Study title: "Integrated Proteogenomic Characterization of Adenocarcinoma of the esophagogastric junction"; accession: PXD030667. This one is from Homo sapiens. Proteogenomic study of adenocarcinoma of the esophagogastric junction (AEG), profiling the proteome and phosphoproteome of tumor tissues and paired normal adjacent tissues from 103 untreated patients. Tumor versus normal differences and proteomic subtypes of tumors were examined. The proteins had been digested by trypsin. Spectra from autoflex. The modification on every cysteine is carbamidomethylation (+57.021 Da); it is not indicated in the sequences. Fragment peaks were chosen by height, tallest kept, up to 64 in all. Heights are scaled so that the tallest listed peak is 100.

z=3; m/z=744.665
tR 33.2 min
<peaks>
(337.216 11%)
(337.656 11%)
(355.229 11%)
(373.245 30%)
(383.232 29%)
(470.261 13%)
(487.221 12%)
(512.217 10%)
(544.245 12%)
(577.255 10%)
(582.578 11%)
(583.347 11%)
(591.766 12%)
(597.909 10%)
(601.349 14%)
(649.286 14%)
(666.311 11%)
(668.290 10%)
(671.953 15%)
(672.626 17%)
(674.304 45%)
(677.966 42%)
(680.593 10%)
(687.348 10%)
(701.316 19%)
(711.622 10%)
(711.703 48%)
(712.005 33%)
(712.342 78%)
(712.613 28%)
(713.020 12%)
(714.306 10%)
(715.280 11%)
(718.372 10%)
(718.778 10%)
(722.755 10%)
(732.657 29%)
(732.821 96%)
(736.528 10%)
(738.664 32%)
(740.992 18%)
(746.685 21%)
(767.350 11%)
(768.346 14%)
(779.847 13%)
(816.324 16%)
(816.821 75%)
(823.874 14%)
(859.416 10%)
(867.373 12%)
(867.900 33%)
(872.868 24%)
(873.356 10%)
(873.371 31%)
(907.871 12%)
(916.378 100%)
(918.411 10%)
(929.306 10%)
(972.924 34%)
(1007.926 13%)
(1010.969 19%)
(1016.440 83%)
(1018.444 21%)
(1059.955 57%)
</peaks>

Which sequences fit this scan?
1. LSSLSLS(ph)PANHENQPSEGER (confidence 99%)

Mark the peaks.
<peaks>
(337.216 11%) unassigned
(337.656 11%) y6++
(355.229 11%) unassigned
(373.245 30%) unassigned
(383.232 29%) b4-H2O
(470.261 13%) b5-H2O
(487.221 12%) unassigned
(512.217 10%) unassigned
(544.245 12%) unassigned
(577.255 10%) y5
(582.578 11%) unassigned
(583.347 11%) b6-H2O
(591.766 12%) y10++
(597.909 10%) unassigned
(601.349 14%) b6
(649.286 14%) unassigned
(666.311 11%) unassigned
(668.290 10%) unassigned
(671.953 15%) unassigned
(672.626 17%) unassigned
(674.304 45%) y6
(677.966 42%) y18+++
(680.593 10%) unassigned
(687.348 10%) unassigned
(701.316 19%) unassigned
(711.622 10%) unassigned
(711.703 48%) unassigned
(712.005 33%) prec-H3PO4+++
(712.342 78%) prec-H3PO4+++ isotope
(712.613 28%) unassigned
(713.020 12%) unassigned
(714.306 10%) unassigned
(715.280 11%) unassigned
(718.372 10%) unassigned
(718.778 10%) unassigned
(722.755 10%) unassigned
(732.657 29%) unassigned
(732.821 96%) y13++
(736.528 10%) unassigned
(738.664 32%) prec-H2O+++
(740.992 18%) unassigned
(746.685 21%) unassigned
(767.350 11%) y14-H3PO4++
(768.346 14%) b7
(779.847 13%) b14++
(816.324 16%) y14++
(816.821 75%) unassigned
(823.874 14%) y15-H3PO4++
(859.416 10%) unassigned
(867.373 12%) unassigned
(867.900 33%) unassigned
(872.868 24%) y15++
(873.356 10%) unassigned
(873.371 31%) y15++ isotope
(907.871 12%) y16-NH3++
(916.378 100%) y16++
(918.411 10%) unassigned
(929.306 10%) unassigned
(972.924 34%) y17++
(1007.926 13%) y18-NH3++
(1010.969 19%) y19-H3PO4++
(1016.440 83%) y18++
(1018.444 21%) unassigned
(1059.955 57%) y19++
</peaks>